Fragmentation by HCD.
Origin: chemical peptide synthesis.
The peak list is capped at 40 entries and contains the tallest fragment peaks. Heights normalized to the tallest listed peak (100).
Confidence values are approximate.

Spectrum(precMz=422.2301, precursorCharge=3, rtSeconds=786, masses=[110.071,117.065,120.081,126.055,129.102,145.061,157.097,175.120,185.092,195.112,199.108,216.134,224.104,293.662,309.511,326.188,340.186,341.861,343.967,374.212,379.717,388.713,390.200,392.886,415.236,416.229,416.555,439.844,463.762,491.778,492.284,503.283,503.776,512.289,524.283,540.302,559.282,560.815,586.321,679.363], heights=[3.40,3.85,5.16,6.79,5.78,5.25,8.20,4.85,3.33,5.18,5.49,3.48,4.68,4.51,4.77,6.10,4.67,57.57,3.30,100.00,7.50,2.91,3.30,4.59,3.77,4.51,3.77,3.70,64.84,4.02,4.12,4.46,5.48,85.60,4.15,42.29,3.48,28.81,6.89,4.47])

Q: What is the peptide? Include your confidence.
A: GSPPPAPSGSRVR
Probability correct: 99%

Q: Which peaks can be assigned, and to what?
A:
ion	m/z
a2	117.07
b2	145.06
int SP-CO	157.10
y1	175.12
int SP	185.09
int PP	195.11
b3-H2O	224.10
y10^3	341.86
y11^3	374.21
y7^2	379.72
y8^2	415.24
precursor-H2O^3	416.23
precursor-NH3^3	416.56
y9^2	463.76
y10-H2O^2	503.28
y10-NH3^2	503.78
y10^2	512.29
y11^2	560.82